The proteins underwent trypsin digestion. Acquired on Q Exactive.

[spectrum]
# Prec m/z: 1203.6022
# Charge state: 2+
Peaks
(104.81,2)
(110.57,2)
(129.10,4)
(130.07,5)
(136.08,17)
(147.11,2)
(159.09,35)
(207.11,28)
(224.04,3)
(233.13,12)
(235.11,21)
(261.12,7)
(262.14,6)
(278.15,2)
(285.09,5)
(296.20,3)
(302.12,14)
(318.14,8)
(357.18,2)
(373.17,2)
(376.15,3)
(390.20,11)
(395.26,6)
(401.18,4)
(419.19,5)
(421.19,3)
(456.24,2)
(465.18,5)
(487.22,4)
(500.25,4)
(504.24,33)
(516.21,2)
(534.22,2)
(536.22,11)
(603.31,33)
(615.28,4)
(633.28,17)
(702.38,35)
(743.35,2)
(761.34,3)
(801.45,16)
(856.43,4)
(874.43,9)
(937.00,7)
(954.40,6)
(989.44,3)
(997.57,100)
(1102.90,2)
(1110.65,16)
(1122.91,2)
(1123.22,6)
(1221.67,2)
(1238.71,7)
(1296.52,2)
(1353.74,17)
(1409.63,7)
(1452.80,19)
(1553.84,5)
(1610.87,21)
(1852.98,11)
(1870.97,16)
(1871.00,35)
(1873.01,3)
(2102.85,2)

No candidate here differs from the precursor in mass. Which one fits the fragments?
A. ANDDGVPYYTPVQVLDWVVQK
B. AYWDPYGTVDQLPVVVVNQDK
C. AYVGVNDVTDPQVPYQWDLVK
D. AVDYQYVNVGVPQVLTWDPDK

B, namely AYWDPYGTVDQLPVVVVNQDK.

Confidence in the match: very strong, 99%
What each peak is: 129.10: y1-H2O, 136.08: imm. Y, 147.11: y1, 159.09: imm. W, 207.11: a2, 233.13: int(PY-CO), 235.11: b2, 261.12: int(PY), 262.14: y2, 296.20: int(PVV), 302.12: int(WD), 318.14: int(PYG), 357.18: int(DQL), 373.17: y3-NH3, 376.15: int(DPY), 390.20: y3, 395.26: int(PVVV), 419.19: int(PYGT), 421.19: b3, 465.18: int(YWD), 487.22: y4-NH3, 504.24: y4, 536.22: b4, 603.31: y5, 633.28: int(PYGTVD), 702.38: y6, 801.45: y7, 954.40: b8, 997.57: y9, 1110.65: y10, 1221.67: y11-NH3, 1238.71: y11, 1353.74: y12, 1409.63: b12, 1452.80: y13, 1553.84: y14, 1610.87: y15, 1852.98: y17-H2O, 1871.00: y17